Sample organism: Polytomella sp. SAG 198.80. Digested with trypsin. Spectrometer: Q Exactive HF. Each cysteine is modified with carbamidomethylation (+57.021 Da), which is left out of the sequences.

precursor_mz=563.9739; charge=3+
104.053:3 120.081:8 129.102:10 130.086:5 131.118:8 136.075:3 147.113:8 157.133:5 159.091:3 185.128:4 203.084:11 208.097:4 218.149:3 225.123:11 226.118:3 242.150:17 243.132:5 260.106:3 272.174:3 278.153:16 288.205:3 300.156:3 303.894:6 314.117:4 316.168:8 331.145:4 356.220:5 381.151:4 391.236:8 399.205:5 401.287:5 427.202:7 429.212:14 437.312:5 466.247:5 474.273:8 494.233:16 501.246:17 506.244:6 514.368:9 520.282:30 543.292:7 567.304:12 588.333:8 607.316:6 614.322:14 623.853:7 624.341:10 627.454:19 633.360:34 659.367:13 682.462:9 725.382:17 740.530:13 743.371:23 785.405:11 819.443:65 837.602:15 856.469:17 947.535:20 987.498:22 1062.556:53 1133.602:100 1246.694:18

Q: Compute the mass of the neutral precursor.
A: Using (m/z − 1.00728) × 3, the mass is 1688.900 Da.

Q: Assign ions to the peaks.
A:
- y1+, 147.113
- y2+, 278.153
- y3+, 391.236
- y4+, 520.282
- y5+, 633.360
- y6+, 819.443
- y7+, 947.535
- y7++, 474.273
- y8+, 1062.556
- y9+, 1133.602
- y9++, 567.304
- y10+, 1246.694
- y10++, 623.853
- y11++, 659.367
- b2+, 242.150
- b7+, 743.371
- y1-H2O+, 129.102
- y1-NH3+, 130.086
- b2-NH3+, 225.123
- b4-NH3+, 427.202
- int. AI-CO, 157.133
- int. AI, 185.128
- int. MA, 203.084
- int. IE, 243.132
- int. QM, 260.106
- int. IAD, 300.156
- int. MAI, 316.168
- int. QMA, 331.145
- int. IEL, 356.220
- int. WIE, 429.212
- int. ADKW, 501.246
- int. DKWI, 543.292
- Imm-M, 104.053
- Imm-W, 159.091

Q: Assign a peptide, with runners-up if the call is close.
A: LQMAIADKWIELMK, probability 0.99

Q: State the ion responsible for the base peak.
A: It is y9+ at m/z 1133.602: the last 9 residues (ADKWIELMK), charge 1+.

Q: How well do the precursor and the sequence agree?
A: Since the calculated m/z is 563.9737, the error works out to +0.3 ppm.